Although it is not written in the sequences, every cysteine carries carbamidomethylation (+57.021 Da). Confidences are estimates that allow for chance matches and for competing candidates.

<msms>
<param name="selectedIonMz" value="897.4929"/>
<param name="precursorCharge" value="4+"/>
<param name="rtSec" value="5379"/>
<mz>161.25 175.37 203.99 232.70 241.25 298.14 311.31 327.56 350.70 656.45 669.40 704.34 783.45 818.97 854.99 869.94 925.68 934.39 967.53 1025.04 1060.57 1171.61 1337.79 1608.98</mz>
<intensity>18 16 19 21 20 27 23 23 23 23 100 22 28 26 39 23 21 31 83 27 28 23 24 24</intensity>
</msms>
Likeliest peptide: AGFIADPVILDLIEADPEAAIDPTGSVLPELIRR
ID confidence: 0.60
Observed mass: 3585.942 Da
What each peak is:
  298.14 int. PEA
  669.40 y12²⁺
  783.45 y14²⁺
  818.97 y15²⁺
  967.53 y18²⁺
  1025.04 y19²⁺
  1060.57 y20²⁺
  1337.79 y12

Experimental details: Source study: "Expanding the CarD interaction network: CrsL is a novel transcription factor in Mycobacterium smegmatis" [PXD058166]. The material is from Mycolicibacterium smegmatis. Recorded for this sample: material: cells; genotype: ApeB-FLAG; treatment: anhydrotetracycline induction; dose: 10 ng/mL anhydrotetracycline; time: stationary phase (24 h); medium: Middlebrook 7H9 with 0.2% glycerol and 0.05% Tween 80; extract: anti-FLAG immunoprecipitation eluate. Digestion was done with trypsin. The spectra come from Orbitrap Fusion Lumos, and fragmentation was by HCD.